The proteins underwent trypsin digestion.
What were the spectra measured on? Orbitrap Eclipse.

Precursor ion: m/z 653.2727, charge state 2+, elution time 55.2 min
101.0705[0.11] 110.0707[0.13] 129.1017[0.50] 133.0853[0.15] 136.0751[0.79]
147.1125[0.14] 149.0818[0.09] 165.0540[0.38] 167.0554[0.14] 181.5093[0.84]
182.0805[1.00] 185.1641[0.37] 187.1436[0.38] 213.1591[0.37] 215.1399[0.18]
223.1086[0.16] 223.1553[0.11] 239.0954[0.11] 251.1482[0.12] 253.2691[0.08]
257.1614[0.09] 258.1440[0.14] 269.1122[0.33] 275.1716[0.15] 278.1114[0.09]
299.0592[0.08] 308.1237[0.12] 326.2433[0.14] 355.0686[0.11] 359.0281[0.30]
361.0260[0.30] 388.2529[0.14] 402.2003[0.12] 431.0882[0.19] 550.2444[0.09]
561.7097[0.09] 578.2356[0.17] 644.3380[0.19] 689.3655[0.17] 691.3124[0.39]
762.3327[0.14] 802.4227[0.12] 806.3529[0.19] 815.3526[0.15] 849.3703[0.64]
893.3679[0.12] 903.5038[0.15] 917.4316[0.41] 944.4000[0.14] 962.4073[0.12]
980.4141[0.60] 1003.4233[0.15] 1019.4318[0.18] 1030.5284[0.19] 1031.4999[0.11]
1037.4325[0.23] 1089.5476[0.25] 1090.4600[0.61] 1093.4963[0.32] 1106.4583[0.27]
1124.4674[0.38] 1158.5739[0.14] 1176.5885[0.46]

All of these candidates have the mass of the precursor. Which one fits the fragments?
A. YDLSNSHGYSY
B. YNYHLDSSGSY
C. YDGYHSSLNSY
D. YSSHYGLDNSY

YNYHLDSSGSY (B). In terms of matched b and y ions, the counts are 4 for A, 10 for B, 4 for C and 4 for D.

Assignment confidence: secure
Identified fragments: imm. H at 110.0707; imm. Y at 136.0751; y1 at 182.0805; y2 at 269.1122; b2 at 278.1114; y3-H2O at 308.1237; b4 at 578.2356; b5 at 691.3124; b6 at 806.3529; b7 at 893.3679; b8-H2O at 962.4073; b8 at 980.4141; b9-H2O at 1019.4318; b9 at 1037.4325; b10-H2O at 1106.4583; b10 at 1124.4674